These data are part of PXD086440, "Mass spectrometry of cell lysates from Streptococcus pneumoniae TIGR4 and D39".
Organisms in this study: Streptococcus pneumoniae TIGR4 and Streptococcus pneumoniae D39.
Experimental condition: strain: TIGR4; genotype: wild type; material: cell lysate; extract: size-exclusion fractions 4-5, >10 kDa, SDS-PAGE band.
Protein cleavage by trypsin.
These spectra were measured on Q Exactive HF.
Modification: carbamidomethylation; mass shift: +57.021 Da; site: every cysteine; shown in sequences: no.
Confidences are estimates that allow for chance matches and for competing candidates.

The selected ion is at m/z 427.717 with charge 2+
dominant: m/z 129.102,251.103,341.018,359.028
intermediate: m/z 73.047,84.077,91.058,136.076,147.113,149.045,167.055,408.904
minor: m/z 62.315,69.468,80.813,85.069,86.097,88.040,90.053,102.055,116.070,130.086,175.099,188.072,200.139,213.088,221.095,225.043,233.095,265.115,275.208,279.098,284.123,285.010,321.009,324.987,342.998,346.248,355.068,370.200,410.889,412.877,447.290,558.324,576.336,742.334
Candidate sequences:
1. DYETAKK, 99%
Modifications: none | Elemental formula: C37H59N9O14 | Calculated mass: 853.4181 Da | Bond coverage: 6 of 6 | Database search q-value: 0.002 | Protein: Pneumococcal surface protein A (pspA, A0A0H2UMZ8) | Residues: 60-66 | Taxon: Streptococcus pneumoniae | Order not fixed by the main ion series: none
Annotation: y_1 147.113, y_2 275.208, y_3 346.248, y_4 447.290, y_5 576.336, y_6^2 370.200, b_2 279.098, y_1-H2O 129.102, y_1-NH3 130.086, y_5-H2O 558.324, a_1 88.040, a_2 251.103, imm. E 102.055, imm. Y 136.076